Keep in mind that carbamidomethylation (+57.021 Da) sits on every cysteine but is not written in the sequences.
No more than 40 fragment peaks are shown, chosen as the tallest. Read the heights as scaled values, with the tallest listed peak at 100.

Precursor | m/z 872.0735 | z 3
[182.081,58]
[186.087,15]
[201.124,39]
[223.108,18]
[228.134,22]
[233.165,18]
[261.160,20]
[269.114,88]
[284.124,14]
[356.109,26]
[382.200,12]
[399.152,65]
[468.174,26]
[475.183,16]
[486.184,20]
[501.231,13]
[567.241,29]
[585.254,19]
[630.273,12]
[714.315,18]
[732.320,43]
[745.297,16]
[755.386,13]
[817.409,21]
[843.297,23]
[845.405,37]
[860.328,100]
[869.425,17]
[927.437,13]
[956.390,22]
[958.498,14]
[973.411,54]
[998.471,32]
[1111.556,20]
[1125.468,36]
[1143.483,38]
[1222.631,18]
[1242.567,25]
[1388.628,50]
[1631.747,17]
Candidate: ISDNAEDDISTVQPDADSVFILSY
How sure: 90%
Mass error: +0.6 ppm
Bond coverage: 10 of 23
Protein: ARF guanine-nucleotide exchange factor 2 (GEA2, P39993)
Species: Saccharomyces cerevisiae
Order not shown by the fragments: I1-S2, D3-A5, S10-Q13, P14-I21
Ion assignments:
860.328,b8+
269.114,y2+
399.152,int(PDAD)
182.081,y1+
973.411,b9+
1388.628,b13+
201.124,b2+
1143.483,b11-H2O+
843.297,b8-NH3+
228.134,int(VQ)
956.390,b9-NH3+
261.160,int(FI)
486.184,int(PDADS)
585.254,int(PDADSV)
233.165,int(FI-CO)
745.297,b7+
186.087,int(NA)
284.124,int(PDA)
501.231,b5+
382.200,y3+
630.273,b6+

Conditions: Species of origin: Saccharomyces cerevisiae. Conditions of this sample: material: affinity pull-down eluate. Enzyme: trypsin. Recorded on Orbitrap Fusion Lumos. The peak lists were processed by MaxQuant, which moves fragments of known charge to their 1+ m/z.